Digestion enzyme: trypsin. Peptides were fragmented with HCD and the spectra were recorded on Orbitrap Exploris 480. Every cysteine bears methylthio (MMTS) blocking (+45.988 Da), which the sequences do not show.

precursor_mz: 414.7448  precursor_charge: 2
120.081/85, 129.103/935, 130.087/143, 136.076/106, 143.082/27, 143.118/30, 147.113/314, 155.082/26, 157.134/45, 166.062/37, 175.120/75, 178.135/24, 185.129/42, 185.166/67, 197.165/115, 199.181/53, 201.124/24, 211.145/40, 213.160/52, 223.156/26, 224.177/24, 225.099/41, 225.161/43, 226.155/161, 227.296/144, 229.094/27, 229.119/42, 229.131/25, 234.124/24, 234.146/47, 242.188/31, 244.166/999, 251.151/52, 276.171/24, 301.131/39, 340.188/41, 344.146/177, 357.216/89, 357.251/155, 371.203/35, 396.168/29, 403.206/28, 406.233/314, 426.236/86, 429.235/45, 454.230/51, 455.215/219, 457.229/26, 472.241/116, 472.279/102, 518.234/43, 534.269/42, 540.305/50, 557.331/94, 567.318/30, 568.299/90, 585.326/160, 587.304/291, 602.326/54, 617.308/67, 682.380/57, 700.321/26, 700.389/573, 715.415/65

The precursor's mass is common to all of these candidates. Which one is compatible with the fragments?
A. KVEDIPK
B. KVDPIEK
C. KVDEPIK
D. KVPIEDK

Answer: A, KVEDIPK.

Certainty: firm
Labelled peaks:
| m/z | ion |
|---|---|
| 147.113 | y1 |
| 244.166 | y2 |
| 357.251 | y3 |
| 472.279 | y4 |
| 700.389 | y6 |
| 357.216 | b3 |
| 472.241 | b4 |
| 585.326 | b5 |
| 682.380 | b6 |
| 129.103 | y1-H2O |
| 130.087 | y1-NH3 |
| 226.155 | y2-H2O |
| 211.145 | b2-NH3 |
| 340.188 | b3-NH3 |
| 454.230 | b4-H2O |
| 455.215 | b4-NH3 |
| 567.318 | b5-H2O |
| 568.299 | b5-NH3 |
| 557.331 | a5 |
| 406.233 | precursor-NH3++ |
| 201.124 | internal-VE-CO |
| 229.119 | internal-VE |
| 344.146 | internal-VED |
| 457.229 | internal-VEDI |